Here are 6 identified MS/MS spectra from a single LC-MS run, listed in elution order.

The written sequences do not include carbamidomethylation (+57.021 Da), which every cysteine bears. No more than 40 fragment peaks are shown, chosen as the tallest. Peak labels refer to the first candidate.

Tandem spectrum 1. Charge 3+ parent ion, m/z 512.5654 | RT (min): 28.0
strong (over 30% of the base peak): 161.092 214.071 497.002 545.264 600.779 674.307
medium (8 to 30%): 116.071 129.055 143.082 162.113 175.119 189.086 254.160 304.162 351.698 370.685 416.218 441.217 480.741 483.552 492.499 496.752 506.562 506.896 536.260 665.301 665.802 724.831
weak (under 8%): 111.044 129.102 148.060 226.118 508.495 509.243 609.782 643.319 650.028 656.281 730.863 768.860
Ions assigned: 148.060 [y(1)], 304.162 [y(2)], 351.698 [y(5)++], 416.218 [y(6)++], 480.741 [y(7)++], 545.264 [y(8)++], 609.782 [y(9)++], 674.307 [y(10)++], 724.831 [y(11)++], 483.552 [y(11)+++], 189.086 [b(2)], 536.260 [y(8)-H2O++], 600.779 [y(9)-H2O++], 665.301 [y(10)-H2O++], 161.092 [a(2)], 506.562 [precursor-H2O+++], 506.896 [precursor-NH3+++], 665.802 [y(10)-H2O++ iso1]
Top hit: STEEEEERLERE, 0.99
Neutral mass: 1534.674 Da

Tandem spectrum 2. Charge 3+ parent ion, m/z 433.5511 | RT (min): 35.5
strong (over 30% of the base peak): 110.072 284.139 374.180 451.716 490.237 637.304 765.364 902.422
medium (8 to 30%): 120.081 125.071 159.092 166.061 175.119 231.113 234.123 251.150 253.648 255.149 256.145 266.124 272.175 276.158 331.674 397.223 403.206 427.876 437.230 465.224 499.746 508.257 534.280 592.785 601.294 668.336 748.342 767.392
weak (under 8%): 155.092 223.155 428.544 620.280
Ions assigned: 175.119 [y(1)], 403.206 [y(3)], 490.237 [y(4)], 637.304 [y(5)], 765.364 [y(6)], 902.422 [y(7)], 451.716 [y(7)++], 508.257 [y(8)++], 601.294 [y(9)++], 284.139 [b(2)], 397.223 [b(3)], 534.280 [b(4)], 331.674 [b(5)++], 620.280 [y(5)-NH3], 748.342 [y(6)-NH3], 374.180 [y(6)-H2O++], 499.746 [y(8)-NH3++], 592.785 [y(9)-NH3++], 256.145 [a(2)], 427.876 [precursor-NH3+++], 223.155 [IH-CO internal], 251.150 [IH internal], 266.124 [HQ internal], 437.230 [WIH internal], 110.072 [imm H], 120.081 [imm F], 159.092 [imm W]
Top hit: PWIHQFSNNR, 0.99
Neutral mass: 1297.631 Da

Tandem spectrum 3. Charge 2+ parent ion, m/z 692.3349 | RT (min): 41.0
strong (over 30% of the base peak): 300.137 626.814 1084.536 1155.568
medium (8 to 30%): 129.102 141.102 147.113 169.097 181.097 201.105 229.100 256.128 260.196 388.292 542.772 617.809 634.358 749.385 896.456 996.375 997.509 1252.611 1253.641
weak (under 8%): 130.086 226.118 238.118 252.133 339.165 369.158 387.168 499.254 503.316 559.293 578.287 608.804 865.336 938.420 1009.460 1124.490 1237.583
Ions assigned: 147.113 [y(1)], 260.196 [y(2)], 388.292 [y(3)], 503.316 [y(4)], 634.358 [y(5)], 749.385 [y(6)], 896.456 [y(7)], 997.509 [y(8)], 499.254 [y(8)++], 1084.536 [y(9)], 542.772 [y(9)++], 1155.568 [y(10)], 578.287 [y(10)++], 1252.611 [y(11)], 626.814 [y(11)++], 229.100 [b(2)], 300.137 [b(3)], 387.168 [b(4)], 996.375 [b(9)], 1124.490 [b(10)], 129.102 [y(1)-H2O], 130.086 [y(1)-NH3], 617.809 [y(11)-H2O++], 369.158 [b(4)-H2O], 201.105 [a(2)], 141.102 [PA-CO internal], 169.097 [PA internal], 238.118 [PAS-H2O internal], 256.128 [PAS internal]
Top hit: MPASTFDMDKLK, 0.99
Neutral mass: 1382.655 Da

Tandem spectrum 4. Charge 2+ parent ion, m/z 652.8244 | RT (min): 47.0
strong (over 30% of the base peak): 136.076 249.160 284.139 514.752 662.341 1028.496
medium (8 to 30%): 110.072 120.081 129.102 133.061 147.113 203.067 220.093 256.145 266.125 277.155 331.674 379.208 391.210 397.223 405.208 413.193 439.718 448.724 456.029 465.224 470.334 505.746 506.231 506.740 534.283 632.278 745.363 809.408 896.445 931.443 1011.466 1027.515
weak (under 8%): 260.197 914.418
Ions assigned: 133.061 [y(1)], 220.093 [y(2)], 632.278 [y(5)], 745.363 [y(6)], 931.443 [y(7)], 1028.496 [y(8)], 514.752 [y(8)++], 277.155 [b(2)], 203.067 [y(2)-NH3], 914.418 [y(7)-NH3], 1011.466 [y(8)-NH3], 505.746 [y(8)-H2O++], 249.160 [a(2)], 256.145 [PW-CO internal], 266.125 [HQ internal], 284.139 [PW internal], 379.208 [IHQ internal], 397.223 [PWI internal], 413.193 [HQF internal], 534.283 [PWIH internal], 662.341 [PWIHQ internal], 809.408 [PWIHQF internal], 110.072 [imm H], 120.081 [imm F], 136.076 [imm Y]
Top hit: LYPWIHQFSN, 0.99
Neutral mass: 1303.634 Da

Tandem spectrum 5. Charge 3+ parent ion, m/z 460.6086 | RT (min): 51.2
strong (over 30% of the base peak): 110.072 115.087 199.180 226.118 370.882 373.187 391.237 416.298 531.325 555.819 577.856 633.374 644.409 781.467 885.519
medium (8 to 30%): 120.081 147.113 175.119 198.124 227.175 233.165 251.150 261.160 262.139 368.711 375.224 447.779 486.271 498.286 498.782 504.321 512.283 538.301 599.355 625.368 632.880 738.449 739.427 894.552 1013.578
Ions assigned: 175.119 [y(1)], 416.298 [y(3)], 531.325 [y(4)], 644.409 [y(5)], 781.467 [y(6)], 391.237 [y(6)++], 894.552 [y(7)], 447.779 [y(7)++], 504.321 [y(8)++], 577.856 [y(9)++], 226.118 [b(2)], 373.187 [b(3)], 486.271 [b(4)], 599.355 [b(5)], 368.711 [b(6)++], 632.880 [y(10)-H2O++], 633.374 [y(10)-NH3++], 538.301 [b(9)-NH3++], 198.124 [a(2)], 199.180 [LL-CO internal], 227.175 [LL internal], 233.165 [FL-CO internal], 251.150 [LH internal], 261.160 [FL internal], 110.072 [imm H], 120.081 [imm F]
Top hit: PQFLLHLDKIR, 0.99
Neutral mass: 1378.804 Da

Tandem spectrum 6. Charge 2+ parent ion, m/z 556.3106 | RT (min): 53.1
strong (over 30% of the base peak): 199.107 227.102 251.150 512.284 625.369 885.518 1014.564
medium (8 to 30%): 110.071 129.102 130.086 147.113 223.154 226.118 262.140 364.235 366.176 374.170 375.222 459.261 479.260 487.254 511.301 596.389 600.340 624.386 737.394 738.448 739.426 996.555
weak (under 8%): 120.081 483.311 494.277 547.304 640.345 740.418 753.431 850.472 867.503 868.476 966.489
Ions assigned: 147.113 [y(1)], 262.140 [y(2)], 375.222 [y(3)], 512.284 [y(4)], 625.369 [y(5)], 738.448 [y(6)], 885.518 [y(7)], 1014.564 [y(8)], 227.102 [b(2)], 374.170 [b(3)], 487.254 [b(4)], 600.340 [b(5)], 737.394 [b(6)], 850.472 [b(7)], 129.102 [y(1)-H2O], 130.086 [y(1)-NH3], 494.277 [y(4)-H2O], 867.503 [y(7)-H2O], 996.555 [y(8)-H2O], 199.107 [a(2)], 459.261 [a(4)], 547.304 [precursor-H2O++], 223.154 [LH-CO internal], 251.150 [LH internal], 364.235 [LLH internal], 366.176 [HLD internal], 479.260 [LHLD internal], 511.301 [FLLH internal], 110.071 [imm H], 120.081 [imm F]
Top hit: PQ[Deamidated]FLLHLDK, 0.99
Neutral mass: 1110.607 Da

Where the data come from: The sample analysed here came from Homo sapiens. Precursor fragmentation: HCD.